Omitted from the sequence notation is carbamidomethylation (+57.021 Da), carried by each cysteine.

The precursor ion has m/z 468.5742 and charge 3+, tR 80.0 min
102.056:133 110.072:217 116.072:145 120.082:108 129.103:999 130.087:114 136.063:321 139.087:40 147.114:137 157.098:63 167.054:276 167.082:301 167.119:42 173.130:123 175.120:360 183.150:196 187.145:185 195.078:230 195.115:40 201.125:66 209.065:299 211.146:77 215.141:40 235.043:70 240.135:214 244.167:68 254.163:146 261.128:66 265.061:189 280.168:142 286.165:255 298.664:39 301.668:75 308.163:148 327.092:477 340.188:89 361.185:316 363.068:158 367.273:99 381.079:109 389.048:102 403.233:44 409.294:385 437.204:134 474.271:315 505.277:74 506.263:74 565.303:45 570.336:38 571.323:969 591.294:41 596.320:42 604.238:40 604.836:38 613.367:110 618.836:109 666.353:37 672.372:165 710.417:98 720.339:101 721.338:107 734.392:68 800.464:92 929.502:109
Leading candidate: PS[+79.9663]PIEKTPLGER
P(correct): 0.50
Lower-ranked matches: PS[+79.9663]PLEKTPLGER 0.50
Explained peaks (first sequence): imm. E = 102.056 | b2-H3PO4+ = 167.082 | y1+ = 175.120 | b2+ = 265.061 | y5++ = 286.165 | internal PIE = 340.188 | y3+ = 361.185 | y4+ = 474.271 | b5-H3PO4+ = 506.263 | y10++ = 570.336 | y5+ = 571.323 | b5+ = 604.238 | y11-H3PO4++ = 604.836 | y6+ = 672.372 | y7+ = 800.464 | y8+ = 929.502

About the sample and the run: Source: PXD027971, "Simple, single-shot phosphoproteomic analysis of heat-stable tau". The study covers Macaca mulatta and Rattus norvegicus. Sample conditions: material: dorsolateral prefrontal cortex; time: 28.6 years of age; age group: aged; extract: heat-stable fraction, TiO2 phosphopeptide enrichment. Proteins were proteolysed with trypsin. The instrument was Q Exactive.